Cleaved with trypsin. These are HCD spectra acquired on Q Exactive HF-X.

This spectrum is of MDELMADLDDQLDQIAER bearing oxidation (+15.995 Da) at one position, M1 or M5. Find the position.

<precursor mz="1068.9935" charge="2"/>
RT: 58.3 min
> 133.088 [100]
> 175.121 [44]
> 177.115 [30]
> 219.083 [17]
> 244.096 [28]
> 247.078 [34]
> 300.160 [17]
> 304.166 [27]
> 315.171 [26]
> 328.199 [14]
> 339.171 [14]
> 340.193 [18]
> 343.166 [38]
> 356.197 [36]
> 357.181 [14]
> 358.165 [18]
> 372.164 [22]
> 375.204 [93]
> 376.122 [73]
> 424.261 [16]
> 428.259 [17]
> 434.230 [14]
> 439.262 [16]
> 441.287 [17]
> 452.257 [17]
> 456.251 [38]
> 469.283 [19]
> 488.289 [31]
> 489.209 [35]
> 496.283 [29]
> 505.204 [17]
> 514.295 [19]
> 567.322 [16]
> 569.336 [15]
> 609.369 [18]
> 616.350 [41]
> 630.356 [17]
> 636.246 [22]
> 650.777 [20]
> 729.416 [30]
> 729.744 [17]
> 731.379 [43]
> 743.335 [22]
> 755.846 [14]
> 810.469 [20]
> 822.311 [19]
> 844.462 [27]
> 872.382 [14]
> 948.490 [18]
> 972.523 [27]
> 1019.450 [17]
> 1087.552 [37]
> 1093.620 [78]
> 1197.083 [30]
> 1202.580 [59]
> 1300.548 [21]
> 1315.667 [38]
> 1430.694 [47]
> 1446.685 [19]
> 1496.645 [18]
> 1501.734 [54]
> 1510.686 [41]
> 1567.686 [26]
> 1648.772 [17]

The site of modification is M5; the peptide is MDELM(ox)ADLDDQLDQIAER. b2 at 247.078, b3 at 376.122 and b4 at 489.209 can be explained by M5 but not by M1.

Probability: 99%
What each peak is: [(175.12, "y1"), (219.08, "a2"), (244.10, "DQ internal"), (247.08, "b2"), (300.16, "ADL internal"), (304.17, "y2"), (357.18, "DQL internal"), (358.17, "DEL internal"), (375.20, "y3"), (376.12, "b3"), (488.29, "y4"), (489.21, "b4"), (505.20, "DELM(ox) internal"), (616.35, "y5"), (636.25, "b5"), (731.38, "y6"), (822.31, "b7"), (844.46, "y7"), (972.52, "y8"), (1087.55, "y9"), (1202.58, "y10"), (1315.67, "y11"), (1430.69, "y12"), (1501.73, "y13"), (1648.77, "y14")]